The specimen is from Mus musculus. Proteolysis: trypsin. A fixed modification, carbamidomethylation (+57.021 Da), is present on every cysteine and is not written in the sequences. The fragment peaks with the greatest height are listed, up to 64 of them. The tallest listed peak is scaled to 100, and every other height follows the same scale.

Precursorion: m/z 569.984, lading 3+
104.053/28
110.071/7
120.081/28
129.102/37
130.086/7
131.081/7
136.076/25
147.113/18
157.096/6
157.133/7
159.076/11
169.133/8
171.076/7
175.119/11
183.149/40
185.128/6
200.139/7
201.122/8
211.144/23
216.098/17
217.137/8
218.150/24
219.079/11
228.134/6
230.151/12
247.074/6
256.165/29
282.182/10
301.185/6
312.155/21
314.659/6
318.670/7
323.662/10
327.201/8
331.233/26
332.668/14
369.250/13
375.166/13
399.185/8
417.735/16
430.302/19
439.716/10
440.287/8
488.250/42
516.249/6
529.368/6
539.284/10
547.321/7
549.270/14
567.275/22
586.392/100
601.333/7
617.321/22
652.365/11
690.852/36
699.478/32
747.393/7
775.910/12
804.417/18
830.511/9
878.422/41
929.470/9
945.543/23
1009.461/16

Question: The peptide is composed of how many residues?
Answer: 16 residues in total.

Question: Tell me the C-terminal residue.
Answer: Lysine, K.

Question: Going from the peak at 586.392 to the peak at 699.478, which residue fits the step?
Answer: Delta = 113.086; match: leucine or isoleucine (L/I) (residue mass 113.084).

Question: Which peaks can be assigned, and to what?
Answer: y6 at 586.392; b8 at 878.422; y1-H2O at 129.102; y7 at 699.478; int GVV at 256.165; immonium M at 104.053; y3 at 331.233; immonium Y at 136.076; y2 at 218.150; y9 at 945.543; b5 at 567.275; int PVD at 312.155; y4 at 430.302; y1 at 147.113; b9 at 1009.461; b6++ at 332.668; b5-H2O at 549.270; int LGVV at 369.250; b2 at 230.151; int DM-CO at 219.079; b6-H2O++ at 323.662; b8++ at 439.716; a5 at 539.284; y8 at 830.511; y2-NH3 at 201.122; int SPVD at 399.185; int LA-CO at 157.133; y2-H2O at 200.139; y1-NH3 at 130.086; y5 at 529.368; int GV at 157.096; int LA at 185.128; int DM at 247.074

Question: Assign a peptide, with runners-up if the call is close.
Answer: TKYSSPVDMLGVVLAK
Confidence: 99%